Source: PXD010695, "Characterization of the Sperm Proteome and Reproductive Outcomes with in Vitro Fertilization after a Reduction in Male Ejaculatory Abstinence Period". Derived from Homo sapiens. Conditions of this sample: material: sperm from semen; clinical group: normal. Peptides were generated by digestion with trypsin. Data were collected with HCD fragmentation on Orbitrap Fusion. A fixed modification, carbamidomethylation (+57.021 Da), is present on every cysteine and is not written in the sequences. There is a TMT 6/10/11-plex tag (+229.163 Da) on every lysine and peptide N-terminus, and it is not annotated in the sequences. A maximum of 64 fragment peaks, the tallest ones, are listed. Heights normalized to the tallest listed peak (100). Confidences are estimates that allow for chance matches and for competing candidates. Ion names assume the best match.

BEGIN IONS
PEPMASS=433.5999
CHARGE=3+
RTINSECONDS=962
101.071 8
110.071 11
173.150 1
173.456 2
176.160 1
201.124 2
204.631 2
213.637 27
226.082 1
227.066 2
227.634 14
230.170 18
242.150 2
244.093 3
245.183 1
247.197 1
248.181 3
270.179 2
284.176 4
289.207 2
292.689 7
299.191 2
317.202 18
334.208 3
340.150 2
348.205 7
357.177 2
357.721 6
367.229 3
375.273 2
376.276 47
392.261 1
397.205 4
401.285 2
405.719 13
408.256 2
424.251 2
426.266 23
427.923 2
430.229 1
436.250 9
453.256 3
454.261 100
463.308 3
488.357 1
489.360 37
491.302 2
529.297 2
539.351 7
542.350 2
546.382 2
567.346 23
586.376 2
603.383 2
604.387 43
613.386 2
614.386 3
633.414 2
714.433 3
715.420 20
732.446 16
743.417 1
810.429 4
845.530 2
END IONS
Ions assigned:
101.071 → imm. Q
110.071 → imm. H
227.634 → b2++
230.170 → intact tag
242.150 → internal LQ
244.093 → internal QD
245.183 → y2++
284.176 → b3++
289.207 → a1
317.202 → b1
348.205 → b4++
357.177 → internal LQD
357.721 → y4-H2O++
376.276 → y1
397.205 → b5-NH3++
405.719 → b5++
426.266 → a2
427.923 → prec-NH3+++
436.250 → b2-H2O
453.256 → b6-H2O++
454.261 → b2
489.360 → y2
539.351 → a3
567.346 → b3
586.376 → y3-H2O
604.387 → y3
714.433 → y4-H2O
715.420 → y4-NH3
732.446 → y4
810.429 → b5
845.530 → y5
Top hit: SHLQDLK, 0.99
Formula: C52[13C]8H101N13[15N]2O16 | Calculated mass: 1297.7760 Da | Precursor error: +1.5 ppm | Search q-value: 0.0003 | Residues the ladder does not order: none